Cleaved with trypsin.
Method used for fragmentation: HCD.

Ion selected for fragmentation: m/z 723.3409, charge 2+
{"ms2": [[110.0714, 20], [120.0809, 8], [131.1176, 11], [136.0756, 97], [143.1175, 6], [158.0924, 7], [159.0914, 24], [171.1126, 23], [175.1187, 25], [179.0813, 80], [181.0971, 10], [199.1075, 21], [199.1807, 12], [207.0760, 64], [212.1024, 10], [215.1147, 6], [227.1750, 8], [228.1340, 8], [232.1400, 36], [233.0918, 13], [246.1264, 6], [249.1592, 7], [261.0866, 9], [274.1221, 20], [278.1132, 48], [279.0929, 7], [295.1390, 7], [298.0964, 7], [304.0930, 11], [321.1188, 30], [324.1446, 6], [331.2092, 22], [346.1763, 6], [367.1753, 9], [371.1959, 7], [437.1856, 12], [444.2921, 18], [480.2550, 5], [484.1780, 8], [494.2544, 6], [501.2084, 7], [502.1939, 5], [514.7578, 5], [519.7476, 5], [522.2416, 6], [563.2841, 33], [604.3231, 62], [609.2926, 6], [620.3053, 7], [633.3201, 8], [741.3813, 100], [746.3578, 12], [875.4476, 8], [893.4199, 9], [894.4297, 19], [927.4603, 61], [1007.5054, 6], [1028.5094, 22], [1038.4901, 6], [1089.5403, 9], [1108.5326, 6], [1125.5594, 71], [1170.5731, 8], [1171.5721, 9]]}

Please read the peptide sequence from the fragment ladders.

The neutral mass is 1444.667 Da for the 2+ precursor at m/z 723.3409.

Series: y; read from: C-terminus; start: water plus a proton (19.018):
y1 175.1187: +156.1009 = R
y2 232.1400: +57.0213 = G
y3 331.2092: +99.0692 = V
y4 444.2921: +113.0829 = L/I
y5 604.3231: +160.0310 = C(+57.02)
y6 741.3813: +137.0582 = H
y7 927.4603: +186.0790 = W
y8 1028.5094: +101.0491 = T
y9 1125.5594: +97.0500 = P
Going from the last y ion to the whole peptide (MH+): 320.12 = an unresolved gap

b ladder from the N-terminus, baseline proton = 1.007:
b1 207.0760: +206.0687 = Y with the terminal +43.01
b2 321.1188: +114.0428 = N

Result: (+43.01)-YNPTWHC(+57.02)IVGR, 1444.667 Da (calculated). The ladders do not distinguish L from I.

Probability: 0.99
Peak assignments: 741.3813 [y(6)], 136.0756 [immonium Y], 179.0813 [a(1)], 1125.5594 [y(9)], 207.0760 [b(1)], 604.3231 [y(5)], 927.4603 [y(7)], 232.1400 [y(2)], 563.2841 [y(9) 2+], 321.1188 [b(2)], 175.1187 [y(1)], 159.0914 [immonium W], 171.1126 [internal-PT-CO], 331.2092 [y(3)], 1028.5094 [y(8)], 199.1075 [internal-PT], 110.0714 [immonium H], 274.1221 [internal-C(+57.02)I], 444.2921 [y(4)], 304.0930 [b(2)-NH3], 212.1024 [internal-NP], 181.0971 [internal-PT-H2O], 484.1780 [internal-WHC(+57.02)], 158.0924 [y(1)-NH3], 501.2084 [b(4)-H2O], 298.0964 [internal-HC(+57.02)], 371.1959 [y(6) 2+], 620.3053 [y(10) 2+], 324.1446 [internal-WH], 522.2416 [internal-PTWH], 246.1264 [internal-C(+57.02)I-CO], 215.1147 [y(2)-NH3], 1108.5326 [y(9)-NH3], 514.7578 [y(8) 2+], 502.1939 [b(4)-NH3]